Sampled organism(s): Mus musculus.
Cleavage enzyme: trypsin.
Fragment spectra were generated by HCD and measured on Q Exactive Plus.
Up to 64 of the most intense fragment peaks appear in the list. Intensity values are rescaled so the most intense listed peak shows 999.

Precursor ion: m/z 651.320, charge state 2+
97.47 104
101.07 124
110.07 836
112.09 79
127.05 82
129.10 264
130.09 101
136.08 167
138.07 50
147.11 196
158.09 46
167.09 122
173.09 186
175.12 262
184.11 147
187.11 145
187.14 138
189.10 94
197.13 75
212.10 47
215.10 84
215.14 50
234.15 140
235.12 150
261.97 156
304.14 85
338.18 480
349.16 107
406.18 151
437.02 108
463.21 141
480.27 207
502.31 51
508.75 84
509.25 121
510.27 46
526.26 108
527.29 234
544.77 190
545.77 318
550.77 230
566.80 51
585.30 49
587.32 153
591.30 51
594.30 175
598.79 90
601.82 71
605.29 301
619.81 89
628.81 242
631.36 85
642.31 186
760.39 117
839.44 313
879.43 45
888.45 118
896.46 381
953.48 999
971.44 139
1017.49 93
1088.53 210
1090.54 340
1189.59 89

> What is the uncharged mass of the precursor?
1300.625 Da, found by subtracting 1.00728 from the m/z and multiplying the difference by 2.

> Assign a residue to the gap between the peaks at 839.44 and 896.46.
The step is 57.02; glycine (G) has residue mass 57.02 and matches it.

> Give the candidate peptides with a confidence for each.
(cam)-GPHGGPSQPTGPR
How sure: fairly high, 85%

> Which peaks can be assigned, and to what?
* 175.12 = y1 +R
* 527.29 = y5
* 839.44 = y8 +PSQ
* 896.46 = y9 +G
* 953.48 = y10 +G
* 1090.54 = y11 +H
* 545.77 = y11(2+)
* 594.30 = y12(2+) +P
* 212.10 = b2 +(cam)-GP
* 349.16 = b3 +H
* 406.18 = b4 +G
* 463.21 = b5 +G
* 158.09 = y1-NH3
* 510.27 = y5-NH3
* 879.43 = y9-NH3
* 585.30 = y12-H2O(2+)
* 184.11 = a2
* 642.31 = prec-H2O(2+)
* 235.12 = internal PH
* 101.07 = imm. Q
* 110.07 = imm. H
* 112.09 = imm. R-NH3

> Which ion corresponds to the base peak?
Peak at m/z 953.48, assigned y10: the last 10 residues (GGPSQPTGPR), charge 1+.

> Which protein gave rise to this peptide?
Protein bassoon (Bsn, O88737), residues 1220 to 1232.